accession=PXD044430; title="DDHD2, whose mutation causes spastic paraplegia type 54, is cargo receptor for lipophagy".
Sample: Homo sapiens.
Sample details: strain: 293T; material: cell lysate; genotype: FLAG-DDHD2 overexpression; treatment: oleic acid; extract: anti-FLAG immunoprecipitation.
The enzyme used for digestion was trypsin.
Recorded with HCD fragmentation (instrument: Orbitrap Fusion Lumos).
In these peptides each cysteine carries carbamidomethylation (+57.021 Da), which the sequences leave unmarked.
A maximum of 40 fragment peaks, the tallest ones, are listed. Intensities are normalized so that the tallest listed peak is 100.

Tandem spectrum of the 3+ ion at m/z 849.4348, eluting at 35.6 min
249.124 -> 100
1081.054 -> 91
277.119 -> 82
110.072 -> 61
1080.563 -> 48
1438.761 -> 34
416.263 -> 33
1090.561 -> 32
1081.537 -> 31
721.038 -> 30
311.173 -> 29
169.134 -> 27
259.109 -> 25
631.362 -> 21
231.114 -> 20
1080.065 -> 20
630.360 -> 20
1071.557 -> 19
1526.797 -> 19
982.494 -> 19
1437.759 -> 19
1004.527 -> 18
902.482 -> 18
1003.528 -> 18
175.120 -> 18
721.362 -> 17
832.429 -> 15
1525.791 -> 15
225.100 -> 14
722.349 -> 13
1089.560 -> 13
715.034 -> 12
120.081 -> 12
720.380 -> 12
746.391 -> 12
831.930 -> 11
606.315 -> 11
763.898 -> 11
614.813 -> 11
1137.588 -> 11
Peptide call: EFLPVNWHSPLHSTGVDVDLQR
Estimated probability: 60%
Other possibilities: n/a
Precursor neutral mass: 2545.283 Da
Peak annotations: 175.120 (y1), 416.263 (y3), 630.360 (y5), 1089.560 (y10), 277.119 (b2), 1071.557 (y10-H2O), 259.109 (b2-H2O), 249.124 (a2), 311.173 (internal PVN), 110.072 (imm H), 120.081 (imm F)